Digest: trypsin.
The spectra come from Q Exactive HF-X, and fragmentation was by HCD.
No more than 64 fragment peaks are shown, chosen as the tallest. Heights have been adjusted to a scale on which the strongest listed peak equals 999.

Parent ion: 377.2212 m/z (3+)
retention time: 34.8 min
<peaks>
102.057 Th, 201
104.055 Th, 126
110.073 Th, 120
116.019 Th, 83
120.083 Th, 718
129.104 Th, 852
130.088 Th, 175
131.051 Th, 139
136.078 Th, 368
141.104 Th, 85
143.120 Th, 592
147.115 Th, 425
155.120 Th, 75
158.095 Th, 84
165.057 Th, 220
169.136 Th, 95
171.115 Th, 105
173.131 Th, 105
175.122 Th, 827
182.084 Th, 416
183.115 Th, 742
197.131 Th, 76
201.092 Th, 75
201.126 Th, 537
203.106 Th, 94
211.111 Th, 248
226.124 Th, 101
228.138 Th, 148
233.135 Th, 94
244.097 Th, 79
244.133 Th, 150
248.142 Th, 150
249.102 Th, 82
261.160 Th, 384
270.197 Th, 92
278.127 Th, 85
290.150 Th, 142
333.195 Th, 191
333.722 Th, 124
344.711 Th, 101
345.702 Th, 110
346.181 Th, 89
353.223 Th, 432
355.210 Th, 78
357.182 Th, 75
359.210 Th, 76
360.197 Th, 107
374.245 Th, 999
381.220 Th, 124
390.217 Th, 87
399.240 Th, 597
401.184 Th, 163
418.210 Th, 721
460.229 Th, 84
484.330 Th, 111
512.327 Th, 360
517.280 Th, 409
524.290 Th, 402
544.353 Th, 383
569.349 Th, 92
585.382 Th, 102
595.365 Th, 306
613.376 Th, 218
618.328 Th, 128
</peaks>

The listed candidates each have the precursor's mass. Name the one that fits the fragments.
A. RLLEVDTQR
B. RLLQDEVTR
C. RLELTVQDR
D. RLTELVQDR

Option C.

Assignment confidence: firm
Identified fragments: y1 (175.122), y3 (418.210), b3 (399.240), y4 (517.280), b4 (512.327), b5-H2O (595.365), b5 (613.376), E immonium (102.057), y3-NH3 (401.184), y2 (290.150), y5 (618.328), a4 (484.330), a5 (585.382), b2 (270.197), y1-NH3 (158.095)